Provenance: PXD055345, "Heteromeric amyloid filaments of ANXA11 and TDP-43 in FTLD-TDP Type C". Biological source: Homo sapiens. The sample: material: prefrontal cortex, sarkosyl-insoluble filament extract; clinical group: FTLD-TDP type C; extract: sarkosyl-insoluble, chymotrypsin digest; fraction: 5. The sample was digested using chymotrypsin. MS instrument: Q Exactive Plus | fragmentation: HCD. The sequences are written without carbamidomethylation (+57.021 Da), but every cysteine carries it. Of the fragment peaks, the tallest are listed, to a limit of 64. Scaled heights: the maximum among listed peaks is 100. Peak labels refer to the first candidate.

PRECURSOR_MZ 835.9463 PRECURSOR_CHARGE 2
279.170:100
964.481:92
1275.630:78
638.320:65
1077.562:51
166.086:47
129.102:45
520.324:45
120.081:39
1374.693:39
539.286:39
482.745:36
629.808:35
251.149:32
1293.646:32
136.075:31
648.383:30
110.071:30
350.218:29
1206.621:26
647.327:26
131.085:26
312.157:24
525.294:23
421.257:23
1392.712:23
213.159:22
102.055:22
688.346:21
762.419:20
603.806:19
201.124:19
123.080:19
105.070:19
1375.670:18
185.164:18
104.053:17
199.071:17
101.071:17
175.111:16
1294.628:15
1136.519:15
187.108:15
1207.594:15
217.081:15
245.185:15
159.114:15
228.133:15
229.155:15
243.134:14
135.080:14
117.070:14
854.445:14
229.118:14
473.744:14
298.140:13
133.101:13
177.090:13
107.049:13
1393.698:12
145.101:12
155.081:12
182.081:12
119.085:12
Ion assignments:
166.086  y1 +F
279.170  y2 +L
251.149  b2 +LH
350.218  b3 +V
421.257  b4 +A
520.324  b5 +V
648.383  b6 +Q
762.419  b7 +N
964.481  b9 +SD
482.745  b9++
1077.562  b10 +I
539.286  b10++
1206.621  b11 +E
603.806  b11++
1293.646  b12 +S
647.327  b12++
1392.712  b13 +V
473.744  b9-H2O++
1275.630  b12-H2O
638.320  b12-H2O++
1374.693  b13-H2O
1375.670  b13-NH3
688.346  b13-NH3++
159.114  SV-CO internal
185.164  VL-CO internal
187.108  SV internal
199.071  ES-H2O internal
201.124  DI-CO internal
213.159  VL internal
217.081  ES internal
228.133  VQ internal
229.118  DI internal
243.134  IE internal
101.071  immonium Q
102.055  immonium E
110.071  immonium H
120.081  immonium F
Sequence: LHVAVQNSDIESVLF [90%]
Modifications: none
Mass error: +6.3 ppm
Matched intensity: 71%
Bond coverage: 12 of 14
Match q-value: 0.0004
Measured neutral mass: 1669.878 Da
Order taken from the database: L1-H2, S8-D9